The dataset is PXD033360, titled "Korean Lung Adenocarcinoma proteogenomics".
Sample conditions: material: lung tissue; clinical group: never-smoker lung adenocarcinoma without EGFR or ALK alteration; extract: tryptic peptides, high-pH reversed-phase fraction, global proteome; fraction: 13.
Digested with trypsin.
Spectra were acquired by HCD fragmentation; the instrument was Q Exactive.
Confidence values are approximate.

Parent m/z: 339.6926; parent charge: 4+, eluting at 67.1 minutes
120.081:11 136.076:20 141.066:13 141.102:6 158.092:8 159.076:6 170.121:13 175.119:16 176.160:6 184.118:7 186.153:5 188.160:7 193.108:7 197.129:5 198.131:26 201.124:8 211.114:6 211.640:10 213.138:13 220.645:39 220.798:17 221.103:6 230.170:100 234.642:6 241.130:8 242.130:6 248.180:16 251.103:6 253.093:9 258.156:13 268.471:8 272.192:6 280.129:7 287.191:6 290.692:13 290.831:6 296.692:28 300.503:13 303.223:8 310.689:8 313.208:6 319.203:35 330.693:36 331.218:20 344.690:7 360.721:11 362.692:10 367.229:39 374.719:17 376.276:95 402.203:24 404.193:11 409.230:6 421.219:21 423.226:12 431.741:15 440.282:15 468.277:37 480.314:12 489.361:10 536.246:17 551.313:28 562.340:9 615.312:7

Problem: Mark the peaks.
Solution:
m/z 376.276: y1 +K(tmt)
m/z 489.361: y2 +L
m/z 331.218: b1 +(tmt)-T
m/z 468.277: b2 +H
m/z 234.642: b2^2
m/z 615.312: b3 +M(ox)
m/z 551.313: b3-CH4SO
m/z 303.223: a1
m/z 440.282: a2
m/z 230.170: whole tag

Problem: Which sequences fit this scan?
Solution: (tmt)-THM(ox)HDLK(tmt)
Reliability: very strong, 98%

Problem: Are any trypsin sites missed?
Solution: None present.

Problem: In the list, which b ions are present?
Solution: b1, b2 and b3.

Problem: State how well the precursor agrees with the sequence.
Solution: We calculate m/z 339.6931, so the error is -1.5 ppm.

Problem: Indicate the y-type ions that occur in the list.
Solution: y1 and y2.